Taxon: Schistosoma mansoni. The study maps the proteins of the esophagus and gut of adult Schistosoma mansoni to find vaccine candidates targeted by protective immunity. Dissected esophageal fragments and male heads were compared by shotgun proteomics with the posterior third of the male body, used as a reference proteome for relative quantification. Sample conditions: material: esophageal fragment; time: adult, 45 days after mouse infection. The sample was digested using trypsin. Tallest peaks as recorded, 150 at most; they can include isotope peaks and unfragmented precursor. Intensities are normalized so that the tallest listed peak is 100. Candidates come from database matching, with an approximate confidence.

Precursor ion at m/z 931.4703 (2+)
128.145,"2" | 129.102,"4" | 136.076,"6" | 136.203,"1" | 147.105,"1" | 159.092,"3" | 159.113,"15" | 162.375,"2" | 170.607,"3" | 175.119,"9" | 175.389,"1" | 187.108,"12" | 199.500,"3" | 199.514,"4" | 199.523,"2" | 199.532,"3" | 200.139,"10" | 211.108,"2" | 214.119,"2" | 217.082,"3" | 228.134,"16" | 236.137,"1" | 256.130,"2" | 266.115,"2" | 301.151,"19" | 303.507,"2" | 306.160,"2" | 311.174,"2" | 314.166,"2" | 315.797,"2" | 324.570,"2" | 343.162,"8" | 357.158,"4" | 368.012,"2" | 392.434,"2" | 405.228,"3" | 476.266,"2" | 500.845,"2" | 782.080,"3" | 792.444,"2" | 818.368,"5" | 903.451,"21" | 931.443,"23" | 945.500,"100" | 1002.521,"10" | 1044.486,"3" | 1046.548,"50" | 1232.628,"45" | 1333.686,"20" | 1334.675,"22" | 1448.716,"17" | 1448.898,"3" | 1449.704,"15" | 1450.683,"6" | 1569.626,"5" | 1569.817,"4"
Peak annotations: y1+ +R = 175.12, y2+ +M = 306.16, y3+ +V = 405.23, y4+ +A = 476.27, y8+ = 945.50, y9+ +T = 1046.55, y10+ +W = 1232.63, y11+ +T = 1333.69, y12+ +D = 1448.72, b2+ +SV = 187.11, b3+ +N = 301.15, a2+ = 159.11, int. NL-CO = 200.14, int. VN = 214.12, int. DT = 217.08, int. NL = 228.13, int. NLD = 343.16, int. PMQ = 357.16, immonium W = 159.09
Top hit: SVNLDTWTPMQLAVMR
How sure: confident
Next best: none in contention
PTMs: none | Molecular formula: C81H132N22O24S2 | Calculated monoisotopic mass: 1860.9226 Da | Error: +1.8 ppm | Bonds covered: 11 of 15 | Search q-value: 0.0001 | Observed mass: 1860.926 Da | Stretches of unproven order: S1-V2, P9-L12